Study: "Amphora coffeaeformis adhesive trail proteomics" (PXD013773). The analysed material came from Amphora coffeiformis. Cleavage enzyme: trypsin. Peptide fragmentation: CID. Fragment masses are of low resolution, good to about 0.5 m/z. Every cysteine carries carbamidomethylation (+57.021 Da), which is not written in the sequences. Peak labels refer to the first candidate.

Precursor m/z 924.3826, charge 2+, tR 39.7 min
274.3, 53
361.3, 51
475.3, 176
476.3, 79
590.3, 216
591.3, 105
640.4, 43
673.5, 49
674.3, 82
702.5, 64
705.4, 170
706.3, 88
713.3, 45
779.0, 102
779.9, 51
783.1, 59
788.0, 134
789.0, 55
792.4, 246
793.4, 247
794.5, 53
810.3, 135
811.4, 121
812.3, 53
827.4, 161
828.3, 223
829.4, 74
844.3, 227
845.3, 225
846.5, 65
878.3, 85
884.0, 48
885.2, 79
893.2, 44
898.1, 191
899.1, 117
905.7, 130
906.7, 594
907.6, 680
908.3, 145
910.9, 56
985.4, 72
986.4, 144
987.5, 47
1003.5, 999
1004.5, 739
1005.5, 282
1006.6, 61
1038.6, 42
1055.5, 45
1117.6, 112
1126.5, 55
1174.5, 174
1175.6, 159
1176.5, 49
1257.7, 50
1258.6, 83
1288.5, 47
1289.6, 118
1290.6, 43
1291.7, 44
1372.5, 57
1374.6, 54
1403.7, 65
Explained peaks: 274.3 is y2, 361.3 is y3, 475.3 is y4, 590.3 is y5, 591.3 is y5 13C, 674.3 is b6, 702.5 is y13^2, 705.4 is y6, 706.3 is y6 13C, 713.3 is b7-H2O, 779.0 is y15-H2O^2, 788.0 is y15^2, 792.4 is y7, 827.4 is b8-H2O, 828.3 is b8-NH3, 829.4 is b8-NH3 13C, 844.3 is y16^2, 985.4 is y9-H2O, 986.4 is y9-NH3, 987.5 is y9-NH3 13C, 1003.5 is y9, 1004.5 is y9 13C, 1117.6 is y10, 1126.5 is b11-NH3, 1174.5 is y11, 1175.6 is y11 13C, 1258.6 is b12, 1289.6 is y12, 1290.6 is y12 13C, 1403.7 is y13
Rank 1: CLGNNN[+0.9840]GNPNSDDNSVR
Chance of being right: 80%
Runners-up: CLGNN[+0.9840]NGNPNSDDNSVR (confidence 15%)
Source protein: VWFD domain-containing protein (A0A516EZ46)
Taxon: Amphora coffeiformis
Measured neutral mass: 1846.751 Da